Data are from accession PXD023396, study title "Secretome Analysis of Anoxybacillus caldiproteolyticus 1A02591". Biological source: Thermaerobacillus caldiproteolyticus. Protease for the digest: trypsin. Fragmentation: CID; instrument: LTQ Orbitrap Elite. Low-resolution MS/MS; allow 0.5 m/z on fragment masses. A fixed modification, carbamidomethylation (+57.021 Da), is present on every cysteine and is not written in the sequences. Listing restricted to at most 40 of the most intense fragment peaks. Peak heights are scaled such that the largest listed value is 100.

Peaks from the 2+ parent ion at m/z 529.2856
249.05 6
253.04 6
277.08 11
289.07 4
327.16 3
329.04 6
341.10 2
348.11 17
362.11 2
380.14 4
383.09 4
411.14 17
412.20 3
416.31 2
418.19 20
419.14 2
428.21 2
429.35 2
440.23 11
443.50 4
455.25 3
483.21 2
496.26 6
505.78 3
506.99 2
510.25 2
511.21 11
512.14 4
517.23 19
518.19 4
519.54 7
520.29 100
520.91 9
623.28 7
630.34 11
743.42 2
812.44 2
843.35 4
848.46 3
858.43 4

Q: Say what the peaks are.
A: 289.07 y2 | 418.19 y3 | 517.23 y4 | 630.34 y5 | 743.42 y6 | 858.43 y7 | 428.21 b4 | 411.14 b4-NH3 | 623.28 b6-NH3 | 520.29 precursor-H2O²⁺ | 412.20 b4-NH3 13C | 419.14 y3 13C | 518.19 y4 13C

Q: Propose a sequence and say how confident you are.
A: QADLLVENR, 99%

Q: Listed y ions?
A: y2, y3, y4, y5, y6 and y7.

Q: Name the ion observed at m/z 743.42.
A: Identity of m/z 743.42: y6 - the last 6 residues (LLVENR), charge 1+.